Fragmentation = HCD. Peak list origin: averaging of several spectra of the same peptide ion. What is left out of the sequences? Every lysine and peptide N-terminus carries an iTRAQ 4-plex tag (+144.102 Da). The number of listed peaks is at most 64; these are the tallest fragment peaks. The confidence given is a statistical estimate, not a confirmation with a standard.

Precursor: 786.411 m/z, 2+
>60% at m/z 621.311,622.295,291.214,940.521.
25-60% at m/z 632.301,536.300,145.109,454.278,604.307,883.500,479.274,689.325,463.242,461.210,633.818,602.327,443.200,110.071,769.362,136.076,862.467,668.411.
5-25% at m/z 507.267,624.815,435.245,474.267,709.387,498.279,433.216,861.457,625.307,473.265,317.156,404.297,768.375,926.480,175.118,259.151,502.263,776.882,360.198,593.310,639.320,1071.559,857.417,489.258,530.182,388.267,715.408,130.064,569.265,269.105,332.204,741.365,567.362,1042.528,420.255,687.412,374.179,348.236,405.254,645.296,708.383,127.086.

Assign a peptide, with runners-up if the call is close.
MGPAMGPALGAGIER (confidence 0.99)

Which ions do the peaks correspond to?
- y1+, 175.118
- y4+, 474.267
- y6+, 602.327
- y7+, 715.408
- y9+, 883.500
- y10+, 940.521
- y11+, 1071.559
- b5+, 632.301
- b6+, 689.325
- b8+, 857.417
- b7-H2O+, 768.375
- a5+, 604.307
- whole tag, 145.109

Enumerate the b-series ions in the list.
b5, b6 and b8.

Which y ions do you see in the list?
y1, y4, y6, y7, y9, y10 and y11.